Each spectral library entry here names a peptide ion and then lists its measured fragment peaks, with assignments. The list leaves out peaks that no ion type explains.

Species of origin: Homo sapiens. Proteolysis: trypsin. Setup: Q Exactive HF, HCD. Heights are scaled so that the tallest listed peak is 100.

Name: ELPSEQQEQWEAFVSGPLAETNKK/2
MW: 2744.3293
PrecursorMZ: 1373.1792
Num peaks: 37
296.125 8 int PSE-H2O
314.136 9 int PSE
442.194 21 int PSEQ
490.302 23 y4+
619.343 22 y5+
690.380 20 y6+
699.292 21 int PSEQQE
794.370 7 b7-H2O+
812.373 10 b7+
900.522 26 y8+
923.409 12 b8-H2O+
941.417 10 b8+
957.540 43 y9+
1044.570 100 y10+
1069.485 14 b9+
1087.040 8 y19-NH3++
1095.550 7 y19++
1143.651 42 y11+
1237.557 12 b10-H2O+
1243.111 8 y22-H2O++
1243.603 22 y22-NH3++
1252.109 81 y22++
1255.564 13 b10+
1290.710 41 y12+
1361.756 49 y13+
1364.168 38 p-H2O++
1384.588 10 b11+
1455.654 10 b12+
1472.776 7 y14-H2O+
1490.790 44 y14+
1659.849 8 y15-NH3+
1676.870 45 y15+
1787.911 15 y16-NH3+
1804.924 20 y16+
1933.973 22 y17+
2045.003 8 y18-NH3+
2062.047 10 y18+
ID confidence: 0.99

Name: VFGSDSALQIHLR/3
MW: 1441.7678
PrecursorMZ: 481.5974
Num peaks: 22
101.071 5 immonium Q
110.072 22 immonium H
120.081 100 immonium F
145.061 3 int GS
175.119 23 y1+
177.102 4 int FG-CO
203.066 4 int SD
205.098 7 int FG
219.150 42 a2+
247.145 8 b2+
288.204 10 y2+
425.263 25 y3+
469.285 6 y8++
538.346 23 y4+
598.824 12 y11++
649.384 4 y5-NH3+
666.407 35 y5+
672.363 4 y12++
779.490 28 y6+
850.529 15 y7+
937.556 12 y8+
1052.594 6 y9+
ID confidence: 0.99

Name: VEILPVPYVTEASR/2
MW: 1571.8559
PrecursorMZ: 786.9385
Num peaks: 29
136.076 10 immonium Y
169.133 9 int PV-CO
175.119 7 y1+
183.149 3 int LP-CO
197.128 8 int PV
199.180 6 int IL-CO
201.124 13 a2+
211.144 4 int LP
215.138 2 int EI-CO
227.175 3 int IL
229.118 70 b2+
243.134 3 int EI
261.124 2 int PY
314.208 2 a3+
333.191 3 y3+
342.203 42 b3+
356.219 2 int EIL
427.290 4 a4+
455.285 2 b4+
461.736 8 y8++
563.276 4 y5+
662.350 4 y6+
905.442 2 y8-NH3+
922.464 37 y8+
1021.530 3 y9+
1101.565 3 y10-NH3+
1118.584 100 y10+
1231.673 9 y11+
1344.764 3 y12+
ID confidence: 0.99